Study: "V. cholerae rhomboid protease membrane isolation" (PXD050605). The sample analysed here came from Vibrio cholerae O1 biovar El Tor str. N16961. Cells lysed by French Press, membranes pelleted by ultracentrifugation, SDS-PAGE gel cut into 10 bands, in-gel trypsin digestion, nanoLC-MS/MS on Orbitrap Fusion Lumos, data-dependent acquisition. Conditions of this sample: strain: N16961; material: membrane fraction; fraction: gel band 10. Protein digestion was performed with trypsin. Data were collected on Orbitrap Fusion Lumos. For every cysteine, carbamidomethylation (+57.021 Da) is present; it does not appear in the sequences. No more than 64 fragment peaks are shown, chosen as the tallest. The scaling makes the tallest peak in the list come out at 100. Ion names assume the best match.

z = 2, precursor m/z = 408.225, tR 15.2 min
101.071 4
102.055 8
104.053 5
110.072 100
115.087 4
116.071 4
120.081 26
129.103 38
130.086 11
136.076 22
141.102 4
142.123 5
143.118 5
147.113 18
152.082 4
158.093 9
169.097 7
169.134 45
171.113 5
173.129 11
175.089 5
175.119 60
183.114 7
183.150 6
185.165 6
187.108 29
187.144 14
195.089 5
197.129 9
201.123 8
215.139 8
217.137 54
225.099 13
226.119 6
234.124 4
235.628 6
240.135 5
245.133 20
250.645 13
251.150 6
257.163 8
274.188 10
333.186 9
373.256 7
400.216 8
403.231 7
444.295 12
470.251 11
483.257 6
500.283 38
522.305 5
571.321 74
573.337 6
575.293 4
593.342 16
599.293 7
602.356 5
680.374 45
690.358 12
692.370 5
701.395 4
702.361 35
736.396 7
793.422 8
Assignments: 175.119 (y1); 403.231 (y3); 500.283 (y4); 250.645 (y4²⁺); 571.321 (y5); 702.361 (y6); 245.133 (b2); 158.093 (y1-NH3); 483.257 (y4-NH3); 217.137 (a2); 104.053 (M immonium)
Sequence: IMAPIDR
Confidence: almost certain
Close rivals: -
Molecular formula: C35H62N10O10S | Intensity explained: 33% | Cleavages seen: 5 of 6 | Organism: Vibrio cholerae